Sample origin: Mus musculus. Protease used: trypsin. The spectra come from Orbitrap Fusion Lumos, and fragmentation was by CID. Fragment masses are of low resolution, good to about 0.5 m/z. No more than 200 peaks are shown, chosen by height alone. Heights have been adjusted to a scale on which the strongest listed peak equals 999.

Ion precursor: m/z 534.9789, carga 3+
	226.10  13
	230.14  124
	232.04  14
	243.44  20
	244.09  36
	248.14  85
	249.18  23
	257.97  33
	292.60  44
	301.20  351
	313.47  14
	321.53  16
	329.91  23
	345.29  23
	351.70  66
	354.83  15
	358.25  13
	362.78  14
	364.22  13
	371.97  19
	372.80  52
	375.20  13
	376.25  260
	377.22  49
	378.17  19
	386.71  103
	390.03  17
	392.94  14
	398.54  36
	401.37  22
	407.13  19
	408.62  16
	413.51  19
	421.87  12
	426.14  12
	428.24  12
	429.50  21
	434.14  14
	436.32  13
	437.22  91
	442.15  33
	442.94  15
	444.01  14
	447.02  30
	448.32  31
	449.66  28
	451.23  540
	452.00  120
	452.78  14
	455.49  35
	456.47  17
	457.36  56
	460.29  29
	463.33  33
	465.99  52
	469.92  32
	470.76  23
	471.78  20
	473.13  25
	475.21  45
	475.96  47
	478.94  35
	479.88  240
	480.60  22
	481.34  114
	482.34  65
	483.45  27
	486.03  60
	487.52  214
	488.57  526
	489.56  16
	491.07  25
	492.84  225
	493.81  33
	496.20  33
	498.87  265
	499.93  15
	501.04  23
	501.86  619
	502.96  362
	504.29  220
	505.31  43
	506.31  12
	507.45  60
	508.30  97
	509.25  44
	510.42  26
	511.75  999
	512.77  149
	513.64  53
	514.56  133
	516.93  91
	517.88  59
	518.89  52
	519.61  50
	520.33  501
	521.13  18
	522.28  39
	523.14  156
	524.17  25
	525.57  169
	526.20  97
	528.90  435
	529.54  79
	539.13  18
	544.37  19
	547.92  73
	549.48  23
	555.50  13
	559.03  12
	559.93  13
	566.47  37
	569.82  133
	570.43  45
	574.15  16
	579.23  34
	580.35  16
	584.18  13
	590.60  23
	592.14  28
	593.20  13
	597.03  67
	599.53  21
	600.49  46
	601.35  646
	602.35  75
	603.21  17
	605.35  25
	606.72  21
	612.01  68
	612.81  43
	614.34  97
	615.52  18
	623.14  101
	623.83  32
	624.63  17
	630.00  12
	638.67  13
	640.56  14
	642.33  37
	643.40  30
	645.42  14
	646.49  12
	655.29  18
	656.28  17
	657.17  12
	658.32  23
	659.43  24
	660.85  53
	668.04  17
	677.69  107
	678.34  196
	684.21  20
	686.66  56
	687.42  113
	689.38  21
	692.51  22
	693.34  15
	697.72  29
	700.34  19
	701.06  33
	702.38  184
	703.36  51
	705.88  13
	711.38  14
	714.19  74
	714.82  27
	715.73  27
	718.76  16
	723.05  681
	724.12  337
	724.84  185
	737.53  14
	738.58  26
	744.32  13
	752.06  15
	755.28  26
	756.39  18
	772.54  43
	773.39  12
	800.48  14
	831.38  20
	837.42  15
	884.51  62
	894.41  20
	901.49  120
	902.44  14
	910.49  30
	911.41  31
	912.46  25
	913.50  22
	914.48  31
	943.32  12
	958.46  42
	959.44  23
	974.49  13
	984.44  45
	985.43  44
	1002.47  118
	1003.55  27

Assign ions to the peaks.
601.35: y3, 451.23: b6^2+, 528.90: prec-H2O^3+, 301.20: y3^2+, 376.25: y1, 504.29: y2, 702.38: y4, 901.49: b6, 1002.47: b7, 386.71: b5^2+, 614.34: b9^2+, 703.36: y4 isotope, 377.22: y1 isotope, 505.31: y2 isotope, 1003.55: b7 isotope, 659.43: b4, 831.38: y5, 902.44: b6 isotope

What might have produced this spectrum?
(tmt)-RESGLETPQK(tmt) (firm)

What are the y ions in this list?
y1, y2, y3, y4 and y5.

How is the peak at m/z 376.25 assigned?
Peak m/z 376.25 -> y1: the last residue (K), charge 1+.

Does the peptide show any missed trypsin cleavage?
The chain stayed uncut after R1, which makes 1.

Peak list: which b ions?
b4, b5, b6, b7 and b9.